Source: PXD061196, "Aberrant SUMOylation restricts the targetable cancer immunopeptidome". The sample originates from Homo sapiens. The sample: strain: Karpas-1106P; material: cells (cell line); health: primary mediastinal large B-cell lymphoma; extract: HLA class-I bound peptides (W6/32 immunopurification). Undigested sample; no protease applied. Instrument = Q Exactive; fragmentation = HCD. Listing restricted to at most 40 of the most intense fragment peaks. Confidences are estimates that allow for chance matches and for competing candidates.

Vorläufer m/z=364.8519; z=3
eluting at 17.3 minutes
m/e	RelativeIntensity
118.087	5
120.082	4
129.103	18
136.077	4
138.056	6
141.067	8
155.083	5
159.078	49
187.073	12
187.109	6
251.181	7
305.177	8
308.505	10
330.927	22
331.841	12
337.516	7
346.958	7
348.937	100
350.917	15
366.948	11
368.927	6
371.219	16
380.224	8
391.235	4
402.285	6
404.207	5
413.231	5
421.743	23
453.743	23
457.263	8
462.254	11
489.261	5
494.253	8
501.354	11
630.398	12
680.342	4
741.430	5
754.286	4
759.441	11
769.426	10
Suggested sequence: DAM[+15.9949]EEVRKV (prob. 99%)
Error: +5.3 ppm | Intensity explained: 40% | Species: Homo sapiens
Peaks accounted for:
118.087 y1
159.078 a2
187.073 b2
251.181 y4(2+)
371.219 y6-H2O(2+)
380.224 y6(2+)
402.285 y3
421.743 y7-CH4SO(2+)
453.743 y7(2+)
457.263 y8-CH4SO(2+)
489.261 y8(2+)
501.354 y4
630.398 y5
741.430 y6-H2O
759.441 y6